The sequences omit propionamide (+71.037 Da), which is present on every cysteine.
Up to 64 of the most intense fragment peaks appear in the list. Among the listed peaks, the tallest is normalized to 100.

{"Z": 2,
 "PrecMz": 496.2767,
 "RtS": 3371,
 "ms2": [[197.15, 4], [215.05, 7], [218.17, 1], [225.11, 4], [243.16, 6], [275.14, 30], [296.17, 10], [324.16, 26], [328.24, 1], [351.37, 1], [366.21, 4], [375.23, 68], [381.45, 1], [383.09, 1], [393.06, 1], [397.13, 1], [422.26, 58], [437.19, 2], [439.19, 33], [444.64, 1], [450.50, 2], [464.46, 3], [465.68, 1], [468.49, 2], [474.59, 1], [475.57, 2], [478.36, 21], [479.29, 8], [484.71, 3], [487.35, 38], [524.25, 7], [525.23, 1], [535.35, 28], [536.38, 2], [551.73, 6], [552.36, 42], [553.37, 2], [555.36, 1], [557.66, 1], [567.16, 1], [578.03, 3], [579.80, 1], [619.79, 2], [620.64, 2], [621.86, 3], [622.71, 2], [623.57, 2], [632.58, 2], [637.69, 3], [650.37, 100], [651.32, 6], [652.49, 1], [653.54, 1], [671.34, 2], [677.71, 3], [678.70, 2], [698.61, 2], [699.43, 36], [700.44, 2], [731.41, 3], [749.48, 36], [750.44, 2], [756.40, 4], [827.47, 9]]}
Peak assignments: 275.14 is y3; 422.26 is y4; 535.35 is y5; 650.37 is y6; 749.48 is y7; 375.23 is y7²⁺; 243.16 is b2; 731.41 is y7-H2O; 225.11 is b2-H2O; 324.16 is b3-H2O; 439.19 is b4-H2O; 552.36 is b5-H2O; 699.43 is b6-H2O; 756.40 is b7-H2O; 827.47 is b8-H2O; 487.35 is p-H2O²⁺; 536.38 is y5 iso1; 553.37 is b5-H2O iso1; 651.32 is y6 iso1; 700.44 is b6-H2O iso1; 750.44 is y7 iso1
Possible identities: {"EIVDLFGAK": "firm"}
Modified residues: none | Chemical formula: C46H74N10O14 | Calculated monoisotopic mass: 990.5386 Da | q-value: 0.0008 | Observed mass: 990.539 Da | Residues the ladder does not order: E1-I2, G7-K9

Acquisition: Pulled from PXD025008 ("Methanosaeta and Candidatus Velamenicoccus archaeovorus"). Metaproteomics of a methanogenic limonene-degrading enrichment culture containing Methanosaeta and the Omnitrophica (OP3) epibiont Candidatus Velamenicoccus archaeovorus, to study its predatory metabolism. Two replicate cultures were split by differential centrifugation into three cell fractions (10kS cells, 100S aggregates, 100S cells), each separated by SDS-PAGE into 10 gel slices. The sample: run type: fraction series; organism: Methanosaeta and Candidatus Velamenicoccus archaeovorus (enrichment culture); material: cells; medium: methanogenic medium with limonene as carbon source; fraction: gel slice 10. Proteins were cut into peptides with trypsin. Acquisition: CID on LTQ Orbitrap Velos. The fragment scans are low resolution (about ±0.5 m/z).